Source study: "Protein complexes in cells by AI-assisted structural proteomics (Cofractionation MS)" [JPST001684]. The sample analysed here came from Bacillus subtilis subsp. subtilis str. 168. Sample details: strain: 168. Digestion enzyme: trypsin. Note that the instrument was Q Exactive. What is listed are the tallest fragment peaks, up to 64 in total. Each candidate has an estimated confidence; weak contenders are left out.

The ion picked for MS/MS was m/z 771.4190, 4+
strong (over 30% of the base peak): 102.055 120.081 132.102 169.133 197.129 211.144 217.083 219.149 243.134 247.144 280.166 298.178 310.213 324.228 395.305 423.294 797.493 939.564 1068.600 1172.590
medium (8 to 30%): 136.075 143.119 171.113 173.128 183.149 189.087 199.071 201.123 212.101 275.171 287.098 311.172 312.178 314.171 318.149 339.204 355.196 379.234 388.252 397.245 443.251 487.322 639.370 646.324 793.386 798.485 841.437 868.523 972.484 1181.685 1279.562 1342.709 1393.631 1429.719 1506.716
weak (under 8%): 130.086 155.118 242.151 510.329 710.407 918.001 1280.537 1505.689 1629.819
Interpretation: IGM[Oxidation]TQVFAENGDLIPVTVIEAAPNVVLQK (highly likely)
Chemical formula: C138H228N34O43S | Calculated monoisotopic mass: 3081.6420 Da | Error: +1.6 ppm | Explained intensity: 51% | Cleavages seen: 13 of 28 | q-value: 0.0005 | Organism: Bacillus subtilis | Measured neutral mass: 3081.647 Da
Explained peaks:
  102.055 imm E
  120.081 imm F
  130.086 y1-NH3
  143.119 a2
  171.113 b2
  275.171 y2
  280.166 internal PVT-H2O
  287.098 internal NGD
  298.178 internal PVT
  310.213 internal IPV
  311.172 internal PNV
  314.171 internal IEA
  318.149 b3
  324.228 internal LIP
  355.196 b4-CH4SO
  388.252 y3
  397.245 internal PVTV
  423.294 internal LIPV
  443.251 internal TVIE
  487.322 y4
  510.329 internal PVTVI
  639.370 internal PVTVIE
  646.324 b6
  793.386 b7
  797.493 y7
  868.523 y8
  939.564 y9
  1068.600 y10
  1181.685 y11
  1279.562 b12